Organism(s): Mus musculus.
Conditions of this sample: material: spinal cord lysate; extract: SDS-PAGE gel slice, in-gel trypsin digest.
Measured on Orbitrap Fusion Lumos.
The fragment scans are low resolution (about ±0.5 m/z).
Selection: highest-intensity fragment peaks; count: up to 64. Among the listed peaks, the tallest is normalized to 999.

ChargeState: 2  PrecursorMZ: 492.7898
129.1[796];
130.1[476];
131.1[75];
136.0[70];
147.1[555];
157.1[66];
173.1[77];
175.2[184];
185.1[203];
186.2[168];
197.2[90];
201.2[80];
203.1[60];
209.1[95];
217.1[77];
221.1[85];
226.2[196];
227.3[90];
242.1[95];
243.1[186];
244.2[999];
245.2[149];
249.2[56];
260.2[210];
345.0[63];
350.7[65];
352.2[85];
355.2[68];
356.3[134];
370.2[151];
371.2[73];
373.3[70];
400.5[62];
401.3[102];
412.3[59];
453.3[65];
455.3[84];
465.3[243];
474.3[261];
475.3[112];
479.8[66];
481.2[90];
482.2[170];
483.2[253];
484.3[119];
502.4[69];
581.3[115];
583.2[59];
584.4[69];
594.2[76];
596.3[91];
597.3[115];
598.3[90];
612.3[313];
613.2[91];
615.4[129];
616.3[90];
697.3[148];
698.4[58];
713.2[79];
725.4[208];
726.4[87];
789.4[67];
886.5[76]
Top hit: (ac)-EPSKQLLK
Posterior probability: 0.70
Competing matches: EPSK(ac)QLLK (0.25)
These differ only in where the modification sits.
Precursor neutral mass: 983.565 Da
Ion assignments under the best match:
y1: 147.1
y2: 260.2
y3: 373.3
b5: 612.3
b6: 725.4
y1-H2O: 129.1
b5-H2O: 594.2
a5: 584.4
y3-NH3 or b3: 356.3
b5 13C: 613.2
b6 13C: 726.4